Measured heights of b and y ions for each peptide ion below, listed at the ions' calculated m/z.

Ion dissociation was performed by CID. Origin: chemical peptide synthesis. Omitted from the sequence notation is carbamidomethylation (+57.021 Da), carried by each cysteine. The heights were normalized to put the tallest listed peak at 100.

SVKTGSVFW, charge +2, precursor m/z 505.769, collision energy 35
* 187.108 -> 14 "b2+"
* 205.097 -> 47 "y1+"
* 237.140 -> 2 "b5++"
* 315.203 -> 5 "b3+"
* 330.190 -> 2 "b7++"
* 352.166 -> 67 "y2+"
* 403.724 -> 13 "b8++"
* 412.719 -> 7 "y7++"
* 416.250 -> 4 "b4+"
* 451.234 -> 5 "y3+"
* 462.253 -> 5 "y8++"
* 473.272 -> 25 "b5+"
* 538.266 -> 6 "y4+"
* 560.304 -> 4 "b6+"
* 595.287 -> 4 "y5+"
* 659.372 -> 50 "b7+"
* 696.335 -> 16 "y6+"
* 806.441 -> 100 "b8+"
* 824.430 -> 72 "y7+"

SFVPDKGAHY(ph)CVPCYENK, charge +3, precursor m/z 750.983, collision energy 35
* 235.108 -> 7 "b2+"
* 261.156 -> 2 "y2+"
* 334.176 -> 5 "b3+"
* 357.150 -> 2 "y5++"
* 390.198 -> 2 "y3+"
* 405.676 -> 3 "y6++"
* 455.210 -> 1 "y7++"
* 470.238 -> 3 "b9++"
* 535.226 -> 1 "y8++"
* 546.256 -> 4 "b5+"
* 553.262 -> 3 "y4+"
* 591.753 -> 3 "b10++"
* 656.741 -> 2 "y9++"
* 671.768 -> 11 "b11++"
* 674.351 -> 3 "b6+"
* 713.292 -> 4 "y5+"
* 721.302 -> 17 "b12++"
* 725.270 -> 4 "y10++"
* 731.372 -> 3 "b7+"
* 789.299 -> 4 "y12++"
* 802.409 -> 1 "b8+"
* 810.345 -> 25 "y6+"
* 849.844 -> 3 "b14++"
* 853.347 -> 11 "y13++"
* 909.413 -> 2 "y7+"
* 910.860 -> 13 "y14++"
* 931.375 -> 2 "b15++"
* 939.468 -> 3 "b9+"
* 959.387 -> 100 "y15++"
* 995.897 -> 3 "b16++"
* 1008.921 -> 7 "y16++"
* 1052.918 -> 2 "b17++"
* 1069.444 -> 3 "y8+"
* 1082.455 -> 1 "y17++"
* 1312.474 -> 2 "y9+"
* 1441.597 -> 1 "b12+"

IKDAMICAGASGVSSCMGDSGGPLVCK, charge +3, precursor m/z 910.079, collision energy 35
* 307.143 -> 54 "y2+"
* 308.678 -> 5 "y5++"
* 357.213 -> 3 "b3+"
* 406.212 -> 21 "y3+"
* 416.706 -> 2 "b7++"
* 428.250 -> 5 "b4+"
* 452.225 -> 2 "b8++"
* 466.729 -> 2 "y9++"
* 495.240 -> 3 "y10++"
* 516.254 -> 5 "b10++"
* 519.296 -> 2 "y4+"
* 559.291 -> 29 "b5+"
* 560.760 -> 17 "y11++"
* 588.281 -> 10 "b12++"
* 616.349 -> 27 "y5+"
* 637.815 -> 6 "b13++"
* 640.775 -> 8 "y12++"
* 672.375 -> 46 "b6+"
* 673.370 -> 56 "y6+"
* 681.331 -> 8 "b14++"
* 684.291 -> 10 "y13++"
* 724.847 -> 10 "b15++"
* 727.807 -> 14 "y14++"
* 730.392 -> 54 "y7+"
* 777.341 -> 6 "y15++"
* 804.863 -> 14 "b16++"
* 805.852 -> 19 "y16++"
* 817.424 -> 57 "y8+"
* 832.406 -> 22 "b7+"
* 849.368 -> 35 "y17++"
* 870.383 -> 22 "b17++"
* 884.887 -> 11 "y18++"
* 898.894 -> 41 "b18++"
* 903.443 -> 11 "b8+"
* 913.398 -> 2 "y19++"
* 932.451 -> 30 "y9+"
* 948.916 -> 22 "y20++"
* 956.407 -> 35 "b19++"
* 960.464 -> 10 "b9+"
* 989.472 -> 100 "y10+"
* 999.923 -> 6 "b20++"
* 1028.434 -> 24 "b21++"
* 1028.931 -> 33 "y21++"
* 1031.501 -> 29 "b10+"
* 1056.944 -> 11 "b22++"
* 1085.473 -> 14 "y22++"
* 1105.471 -> 6 "b23++"
* 1118.533 -> 13 "b11+"
* 1120.513 -> 52 "y11+"
* 1150.994 -> 5 "y23++"
* 1162.013 -> 17 "b24++"
* 1175.555 -> 5 "b12+"
* 1186.512 -> 3 "y24++"
* 1211.547 -> 86 "b25++"
* 1244.026 -> 3 "y25++"
* 1274.623 -> 40 "b13+"
* 1280.543 -> 19 "y12+"
* 1291.562 -> 17 "b26++"
* 1361.655 -> 8 "b14+"
* 1367.575 -> 21 "y13+"
* 1448.687 -> 5 "b15+"
* 1454.607 -> 25 "y14+"
* 1553.676 -> 2 "y15+"
* 1608.718 -> 3 "b16+"
* 1610.697 -> 3 "y16+"
* 1697.729 -> 3 "y17+"

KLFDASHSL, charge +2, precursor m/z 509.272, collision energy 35
* 219.134 -> 22 "y2+"
* 242.186 -> 12 "b2+"
* 356.193 -> 11 "y3+"
* 389.255 -> 11 "b3+"
* 400.208 -> 47 "b7++"
* 443.225 -> 100 "y4+"
* 504.282 -> 5 "b4+"
* 514.262 -> 9 "y5+"
* 575.319 -> 6 "b5+"
* 629.289 -> 19 "y6+"
* 662.351 -> 9 "b6+"
* 776.357 -> 80 "y7+"
* 799.410 -> 36 "b7+"
* 886.442 -> 5 "b8+"
* 889.441 -> 59 "y8+"

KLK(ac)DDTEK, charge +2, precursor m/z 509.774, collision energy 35
* 147.113 -> 6 "y1+"
* 242.186 -> 6 "b2+"
* 276.155 -> 23 "y2+"
* 304.132 -> 3 "y5++"
* 372.200 -> 6 "b6++"
* 377.203 -> 42 "y3+"
* 389.185 -> 11 "y6++"
* 412.292 -> 8 "b3+"
* 436.722 -> 9 "b7++"
* 445.727 -> 24 "y7++"
* 492.230 -> 100 "y4+"
* 527.319 -> 22 "b4+"
* 607.257 -> 19 "y5+"
* 642.346 -> 48 "b5+"
* 743.393 -> 16 "b6+"
* 777.362 -> 27 "y6+"
* 872.436 -> 40 "b7+"
* 890.447 -> 48 "y7+"